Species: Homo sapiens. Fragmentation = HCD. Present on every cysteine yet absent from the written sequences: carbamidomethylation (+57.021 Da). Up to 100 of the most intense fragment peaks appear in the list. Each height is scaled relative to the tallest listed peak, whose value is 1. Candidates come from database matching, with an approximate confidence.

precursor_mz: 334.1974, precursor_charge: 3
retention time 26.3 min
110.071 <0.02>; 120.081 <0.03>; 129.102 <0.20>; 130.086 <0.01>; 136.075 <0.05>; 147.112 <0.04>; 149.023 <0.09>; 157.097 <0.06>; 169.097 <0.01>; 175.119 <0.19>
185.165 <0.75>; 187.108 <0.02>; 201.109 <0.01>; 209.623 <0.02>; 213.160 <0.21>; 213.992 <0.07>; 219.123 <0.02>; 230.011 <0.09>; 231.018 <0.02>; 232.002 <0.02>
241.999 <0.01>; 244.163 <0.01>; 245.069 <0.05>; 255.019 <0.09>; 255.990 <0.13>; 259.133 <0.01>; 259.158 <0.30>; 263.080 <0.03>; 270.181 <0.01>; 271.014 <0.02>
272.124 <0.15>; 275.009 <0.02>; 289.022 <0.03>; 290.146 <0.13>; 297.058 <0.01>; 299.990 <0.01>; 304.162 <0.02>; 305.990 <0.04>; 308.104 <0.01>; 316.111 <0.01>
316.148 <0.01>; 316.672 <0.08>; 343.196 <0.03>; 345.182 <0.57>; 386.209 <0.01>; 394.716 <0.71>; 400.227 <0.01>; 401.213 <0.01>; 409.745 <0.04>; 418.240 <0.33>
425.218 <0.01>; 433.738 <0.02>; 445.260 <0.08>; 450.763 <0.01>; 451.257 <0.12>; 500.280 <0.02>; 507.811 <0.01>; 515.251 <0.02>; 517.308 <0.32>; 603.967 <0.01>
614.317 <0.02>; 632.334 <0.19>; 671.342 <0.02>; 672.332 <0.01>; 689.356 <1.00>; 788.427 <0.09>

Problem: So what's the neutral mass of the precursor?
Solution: First m/z − 1.00728, then × 3: 999.570 Da.

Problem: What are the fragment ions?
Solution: y(1) +R = 175.119 | y(2) +D = 290.146 | y(3) +K = 418.240 | y(3)^2 = 209.623 | y(4) +V = 517.308 | y(4)^2 = 259.158 | y(5) +D = 632.334 | y(5)^2 = 316.672 | y(6) +G = 689.356 | y(6)^2 = 345.182 | y(7) +V = 788.427 | y(7)^2 = 394.716 | y(8)^2 +L = 451.257 | b(2) +VL = 213.160 | y(3)-H2O = 400.227 | y(3)-NH3 = 401.213 | y(3)-NH3^2 = 201.109 | y(4)-NH3 = 500.280 | y(6)-H2O = 671.342 | y(6)-NH3 = 672.332 | a(2) = 185.165 | VG-CO internal = 129.102 | VG internal = 157.097 | LVG internal = 270.181 | VGD internal = 272.124 | DVK internal = 343.196

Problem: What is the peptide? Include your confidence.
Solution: VLVGDVKDR
Posterior probability: 0.99

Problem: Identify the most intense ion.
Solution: At m/z 689.356: y(6), corresponding to the last 6 residues (GDVKDR), charge 1+.

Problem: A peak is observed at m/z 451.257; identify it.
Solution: The peak at m/z 451.257 comes from y(8)^2, that is, the last 8 residues (LVGDVKDR), charge 2+.